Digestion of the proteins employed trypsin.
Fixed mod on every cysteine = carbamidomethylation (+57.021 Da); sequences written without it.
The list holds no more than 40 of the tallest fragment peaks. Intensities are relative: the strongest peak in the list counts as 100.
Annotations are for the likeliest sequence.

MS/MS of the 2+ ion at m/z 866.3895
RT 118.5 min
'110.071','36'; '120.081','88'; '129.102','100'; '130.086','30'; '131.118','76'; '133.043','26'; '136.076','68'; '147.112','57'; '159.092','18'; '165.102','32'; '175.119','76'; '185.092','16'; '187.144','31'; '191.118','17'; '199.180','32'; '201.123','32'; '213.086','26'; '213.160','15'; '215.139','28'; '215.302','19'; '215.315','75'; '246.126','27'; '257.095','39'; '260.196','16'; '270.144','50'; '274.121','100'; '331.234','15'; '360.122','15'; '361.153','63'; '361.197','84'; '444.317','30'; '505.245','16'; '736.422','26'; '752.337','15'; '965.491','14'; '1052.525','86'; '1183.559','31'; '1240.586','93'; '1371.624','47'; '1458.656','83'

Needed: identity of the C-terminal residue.
Lysine, i.e. K.

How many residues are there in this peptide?
Residue count: 15.

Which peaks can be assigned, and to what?
y(1) at 147.112, y(2) at 260.196, y(3) at 331.234, y(4) at 444.317, y(6) at 736.422, y(8) at 965.491, y(9) at 1052.525, y(10) at 1183.559, y(11) at 1240.586, y(12) at 1371.624, y(13) at 1458.656, b(2) at 274.121, b(3) at 361.153, y(1)-H2O at 129.102, y(1)-NH3 at 130.086, a(2) at 246.126, imm C(cam) at 133.043, imm Y at 136.076

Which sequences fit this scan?
ICSMGMSNDYELAIK [firm, 99%]

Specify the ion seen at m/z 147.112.
The m/z 147.112 peak is y(1), meaning the last residue (K), charge 1+.

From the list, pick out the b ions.
b2 and b3.

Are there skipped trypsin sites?
No site was missed.

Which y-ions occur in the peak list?
y1, y2, y3, y4, y6, y8, y9, y10, y11, y12 and y13.